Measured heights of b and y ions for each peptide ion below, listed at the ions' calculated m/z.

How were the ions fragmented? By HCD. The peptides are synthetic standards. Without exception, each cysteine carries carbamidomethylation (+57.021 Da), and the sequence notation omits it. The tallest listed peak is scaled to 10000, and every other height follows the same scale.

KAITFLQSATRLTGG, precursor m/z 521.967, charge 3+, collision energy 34
133.061[1899](y2) 200.139[400](b2) 234.108[500](y3) 313.223[1300](b3) 337.715[500](b6^2+) 338.193[100](y7^2+) 401.745[200](b7^2+) 414.271[1100](b4)
445.261[200](b8^2+) 445.738[200](y9^2+) 503.294[800](y5) 561.340[9399](b5) 604.341[5098](y6) 609.354[900](b11^2+) 665.896[400](b12^2+) 674.424[4099](b6)
675.378[3501](y7) 716.420[400](b13^2+) 718.399[200](y14^2+) 762.410[10000](y8) 802.482[900](b7) 889.514[300](b8) 890.469[1700](y9)

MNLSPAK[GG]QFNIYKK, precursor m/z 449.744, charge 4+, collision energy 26
147.113[1100](y1) 219.639[100](y3^2+) 246.091[3101](b2) 275.208[700](y2) 276.181[200](y4^2+) 314.180[100](y7^3+) 333.203[300](y5^2+) 359.175[1100](b3)
394.893[400](y8^3+) 406.737[700](y6^2+) 428.721[100](b7^2+) 438.271[2300](y3) 446.207[1600](b4) 450.922[4299](y10^3+) 470.766[1100](y7^2+) 479.933[1700](y11^3+)
517.628[700](y12^3+) 543.260[400](b5) 551.355[1100](y4) 555.642[700](y13^3+) 591.835[2500](y8^2+) 614.297[200](b6) 627.354[1801](y9^2+) 665.398[1100](y5)
675.880[10000](y10^2+) 719.396[7598](y11^2+) 775.938[600](y12^2+) 812.466[600](y6) 940.525[400](y7) 1182.663[100](y8)

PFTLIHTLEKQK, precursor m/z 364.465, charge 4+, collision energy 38
147.113[4363](y1) 245.128[8828](b2) 275.171[3403](y2) 346.176[10000](b3) 355.205[2021](b6^2+) 403.266[2874](y3) 405.729[425](b7^2+) 442.253[2659](y7^2+)
459.260[2874](b4) 498.795[319](y8^2+) 532.309[2554](y4) 572.344[745](b5) 645.393[2128](y5) 709.403[213](b6) 746.441[3086](y6) 883.500[1277](y7)
996.584[319](y8)